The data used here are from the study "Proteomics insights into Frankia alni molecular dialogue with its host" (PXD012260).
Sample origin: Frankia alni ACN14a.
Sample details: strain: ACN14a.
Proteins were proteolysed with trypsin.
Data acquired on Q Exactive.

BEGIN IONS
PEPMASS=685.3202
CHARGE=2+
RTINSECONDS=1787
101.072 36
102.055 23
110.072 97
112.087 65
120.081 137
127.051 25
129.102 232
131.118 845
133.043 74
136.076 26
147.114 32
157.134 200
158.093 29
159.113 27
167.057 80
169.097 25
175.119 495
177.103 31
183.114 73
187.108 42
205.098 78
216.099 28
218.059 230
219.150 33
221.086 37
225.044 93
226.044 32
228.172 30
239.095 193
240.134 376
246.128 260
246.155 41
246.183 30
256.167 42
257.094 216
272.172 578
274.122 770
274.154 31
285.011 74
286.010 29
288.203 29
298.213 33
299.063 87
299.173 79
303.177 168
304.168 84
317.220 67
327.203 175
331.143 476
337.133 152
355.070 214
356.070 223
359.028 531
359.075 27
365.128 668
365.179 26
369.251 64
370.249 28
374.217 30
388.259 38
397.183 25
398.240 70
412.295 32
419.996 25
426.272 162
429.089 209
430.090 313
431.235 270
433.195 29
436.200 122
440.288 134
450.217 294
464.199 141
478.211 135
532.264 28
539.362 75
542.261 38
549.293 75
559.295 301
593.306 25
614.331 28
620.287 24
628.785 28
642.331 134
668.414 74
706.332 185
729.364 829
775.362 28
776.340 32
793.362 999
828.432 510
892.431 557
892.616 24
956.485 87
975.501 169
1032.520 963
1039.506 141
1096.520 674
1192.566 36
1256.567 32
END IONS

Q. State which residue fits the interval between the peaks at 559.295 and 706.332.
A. Subtraction gives 147.037, which matches the residue mass of methionine (M) with oxidation (147.035).

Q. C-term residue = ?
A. R (arginine).

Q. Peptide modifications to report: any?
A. Yes. Modification(s): carbamidomethylation on C2 and oxidation on M7.

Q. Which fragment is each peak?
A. y1 (175.119) | y2 (246.155) | y3 (303.177) | y4 (374.217) | y5 (431.235) | y6 (559.295) | y7 (706.332) | y8 (793.362) | y8++ (397.183) | y9 (892.431) | y10 (1039.506) | y11 (1096.520) | y12++ (628.785) | b2 (274.122) | b3 (331.143) | b4 (478.211) | y1-NH3 (158.093) | y7-CH4SO (642.331) | y8-CH4SO (729.364) | y8-NH3 (776.340) | y9-CH4SO (828.432) | y10-CH4SO (975.501) | y11-CH4SO (1032.520) | a2 (246.128) | a4 (450.217) | int(GFV) (304.168) | int(C(+57.02)GF) (365.128) | int(C(+57.02)GFV) (464.199) | imm. Q (101.072) | imm. R-NH3 (112.087) | imm. F (120.081) | imm. C(cam) (133.043)

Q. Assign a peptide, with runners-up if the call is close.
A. LC(+57.02)GFVSM(+15.99)QGAGAR
Conf.: 99%

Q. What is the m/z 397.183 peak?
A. The ion at m/z 397.183 is y8++, corresponding to the last 8 residues (SMQGAGAR), charge 2+.